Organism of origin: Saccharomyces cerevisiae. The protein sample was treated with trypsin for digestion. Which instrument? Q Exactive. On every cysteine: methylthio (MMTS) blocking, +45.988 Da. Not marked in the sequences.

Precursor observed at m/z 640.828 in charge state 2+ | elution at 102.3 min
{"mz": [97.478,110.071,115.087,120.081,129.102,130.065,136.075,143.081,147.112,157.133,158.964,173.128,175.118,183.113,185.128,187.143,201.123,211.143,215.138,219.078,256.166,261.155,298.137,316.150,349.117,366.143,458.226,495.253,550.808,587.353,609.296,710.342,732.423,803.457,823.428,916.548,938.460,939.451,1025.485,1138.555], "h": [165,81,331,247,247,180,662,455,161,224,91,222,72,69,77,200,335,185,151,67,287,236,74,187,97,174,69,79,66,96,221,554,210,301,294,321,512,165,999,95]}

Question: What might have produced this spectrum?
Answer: {"AALSDITNSFNK": "secure, 99%"}

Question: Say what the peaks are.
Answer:
147.112	y1
261.155	y2
495.253	y4
609.296	y5
710.342	y6
823.428	y7
938.460	y8
1025.485	y9
1138.555	y10
143.081	b2
256.166	b3
458.226	b5
129.102	y1-18
115.087	a2
157.133	int(AL-28)
173.128	int(LS-28)
183.113	int(LS-18)
185.128	int(AL)
187.143	int(IT-28)
201.123	int(LS)
215.138	int(IT)
298.137	int(LSD-18)
316.150	int(LSD)
120.081	F immonium

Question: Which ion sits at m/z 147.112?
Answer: The peak at m/z 147.112 comes from y1, that is, the last residue (K), charge 1+.

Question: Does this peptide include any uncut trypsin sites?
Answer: None were missed.

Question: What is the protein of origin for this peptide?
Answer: Probable serine/threonine-protein kinase HSL1 (HSL1, P34244), residues 829 to 840.